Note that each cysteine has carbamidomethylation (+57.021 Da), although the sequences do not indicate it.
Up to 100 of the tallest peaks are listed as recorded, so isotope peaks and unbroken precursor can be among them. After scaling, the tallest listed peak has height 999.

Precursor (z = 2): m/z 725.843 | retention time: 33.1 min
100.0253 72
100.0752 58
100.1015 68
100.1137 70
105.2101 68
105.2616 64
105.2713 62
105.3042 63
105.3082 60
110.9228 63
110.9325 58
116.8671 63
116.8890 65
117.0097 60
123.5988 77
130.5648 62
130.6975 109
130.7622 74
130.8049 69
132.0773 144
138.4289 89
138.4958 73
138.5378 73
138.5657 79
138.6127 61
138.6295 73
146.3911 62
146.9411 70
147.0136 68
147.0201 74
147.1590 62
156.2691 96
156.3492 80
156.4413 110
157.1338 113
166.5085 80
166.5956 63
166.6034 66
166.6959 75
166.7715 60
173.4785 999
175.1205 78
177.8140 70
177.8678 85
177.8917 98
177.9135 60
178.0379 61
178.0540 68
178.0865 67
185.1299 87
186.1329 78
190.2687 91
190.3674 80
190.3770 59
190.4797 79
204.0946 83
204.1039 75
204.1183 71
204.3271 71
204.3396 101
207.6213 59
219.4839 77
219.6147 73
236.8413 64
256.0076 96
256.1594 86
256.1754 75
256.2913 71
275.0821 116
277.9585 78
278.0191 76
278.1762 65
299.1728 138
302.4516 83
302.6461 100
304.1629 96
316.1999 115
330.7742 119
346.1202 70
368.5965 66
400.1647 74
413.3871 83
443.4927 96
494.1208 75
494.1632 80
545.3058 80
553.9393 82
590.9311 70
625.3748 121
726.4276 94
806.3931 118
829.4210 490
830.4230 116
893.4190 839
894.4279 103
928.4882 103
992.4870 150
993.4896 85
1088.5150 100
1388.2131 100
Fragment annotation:
ion	m/z
y1 +R	175.12
y2 +E	304.16
y4 +QL	545.31
y6 +NM[Oxidation]	806.39
y7 +S	893.42
y8 +V	992.49
b2 +IA	185.13
b3 +N	299.17
y7-64	829.42
y8-64	928.49
y9-64	1088.52
a2	157.13
y7-64 13C	830.42
y7 13C	894.43
y8 13C	993.49
Candidates, best first:
- IANCVSNM[Oxidation]QLER (0.99)
Matched intensity: 26%; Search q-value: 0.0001; Protein match: Heterodisulfide reductase, putative (DVU_0848, Q72DT1); Taxon: Nitratidesulfovibrio vulgaris; Observed mass: 1449.671 Da; Residues the ladder does not order: I1-A2, N7-M8, Q9-L10

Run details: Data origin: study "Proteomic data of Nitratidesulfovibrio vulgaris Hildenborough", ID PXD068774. Source organism: Nitratidesulfovibrio vulgaris str. Hildenborough. Sample conditions: strain: Hildenborough DSM 644; material: whole cell pellet; treatment: no sulfamethoxazole; dose: 0 µM; medium: hydrogen, acetate, sulfate; time: day 31, late stationary phase; extract: tryptic digest of crude extract. Protease used: trypsin. The spectra come from Orbitrap Fusion, and fragmentation was by HCD.